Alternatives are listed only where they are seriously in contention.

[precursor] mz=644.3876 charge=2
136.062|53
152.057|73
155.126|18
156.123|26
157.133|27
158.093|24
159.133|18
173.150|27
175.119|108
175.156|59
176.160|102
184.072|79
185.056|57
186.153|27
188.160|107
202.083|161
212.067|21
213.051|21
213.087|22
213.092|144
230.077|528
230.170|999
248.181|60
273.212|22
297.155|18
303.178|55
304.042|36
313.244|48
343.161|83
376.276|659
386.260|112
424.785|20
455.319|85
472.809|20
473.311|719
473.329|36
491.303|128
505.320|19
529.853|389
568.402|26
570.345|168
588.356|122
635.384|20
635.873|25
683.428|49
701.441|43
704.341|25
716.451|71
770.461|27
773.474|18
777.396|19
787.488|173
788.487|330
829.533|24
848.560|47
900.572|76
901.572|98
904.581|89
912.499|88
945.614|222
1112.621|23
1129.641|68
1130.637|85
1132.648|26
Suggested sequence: NDIPK[+229.1629]DK[+229.1629]
Estimated probability: 0.98
Precursor mass error: +0.5 ppm | Intensity explained: 62% | Bonds covered: 5 of 6 | Protein's organism: Mus musculus | Measured neutral mass: 1286.761 Da | Order taken from the database: N1-D2
Fragment annotation: 202.083: a2, 212.067: b2-H2O, 213.051: b2-NH3, 230.077: b2, 230.170: tag ion, 343.161: b3, 376.276: y1, 455.319: int(PK[+229.1629]), 473.311: y4++, 491.303: y2, 529.853: y5++, 568.402: int(IPK[+229.1629]), 570.345: int(PK[+229.1629]D), 635.384: precursor-H2O++, 635.873: precursor-NH3++, 683.428: int(DIPK[+229.1629]), 848.560: y3, 912.499: b6, 945.614: y4

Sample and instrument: Sample species: Mus musculus. Experimental condition: material: liver. Protease used: trypsin. The peptides were measured on Q Exactive HF.